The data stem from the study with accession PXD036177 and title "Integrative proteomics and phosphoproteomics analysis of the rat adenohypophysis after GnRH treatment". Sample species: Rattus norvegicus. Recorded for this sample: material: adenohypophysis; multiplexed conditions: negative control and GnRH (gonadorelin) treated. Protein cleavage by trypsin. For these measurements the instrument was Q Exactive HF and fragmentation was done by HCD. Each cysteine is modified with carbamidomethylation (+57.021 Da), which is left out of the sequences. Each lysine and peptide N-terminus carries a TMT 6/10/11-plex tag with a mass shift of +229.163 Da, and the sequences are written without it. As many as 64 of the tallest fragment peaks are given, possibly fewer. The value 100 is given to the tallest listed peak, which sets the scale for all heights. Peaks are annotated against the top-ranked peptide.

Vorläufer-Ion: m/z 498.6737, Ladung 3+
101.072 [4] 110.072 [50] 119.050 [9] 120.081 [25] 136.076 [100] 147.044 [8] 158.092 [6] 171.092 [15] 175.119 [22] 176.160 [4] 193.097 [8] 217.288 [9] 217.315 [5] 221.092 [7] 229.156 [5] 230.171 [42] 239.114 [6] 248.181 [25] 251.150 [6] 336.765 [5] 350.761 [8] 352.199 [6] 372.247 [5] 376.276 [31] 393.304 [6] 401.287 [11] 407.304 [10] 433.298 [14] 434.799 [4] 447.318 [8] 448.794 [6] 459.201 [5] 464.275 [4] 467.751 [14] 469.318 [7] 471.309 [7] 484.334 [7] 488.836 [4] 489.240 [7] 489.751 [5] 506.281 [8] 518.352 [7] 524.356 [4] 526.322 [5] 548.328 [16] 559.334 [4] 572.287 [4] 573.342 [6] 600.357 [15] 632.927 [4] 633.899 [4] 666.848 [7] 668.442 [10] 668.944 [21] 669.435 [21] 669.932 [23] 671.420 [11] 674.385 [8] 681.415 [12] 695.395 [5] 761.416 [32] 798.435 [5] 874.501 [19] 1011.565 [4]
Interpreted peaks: {"y1+ +K": 376.28, "y2+ +A": 447.32, "y3+ +A": 518.35, "y4+ +Y": 681.42, "b2++ +KL": 350.76, "b3++ +I": 407.30, "b4++ +Y": 488.84, "b5++ +A": 524.36, "imm(Y)": 136.08, "cleaved tag": 230.17}
Shortlist: {"KLIYAAK": "99%"}
Modified residues: only the fixed ones
Calculated monoisotopic mass: 1492.9950 Da
Precursor error: +2.9 ppm
Explained intensity: 29%
Bond coverage: 5 of 6
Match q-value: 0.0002
Species: Rattus norvegicus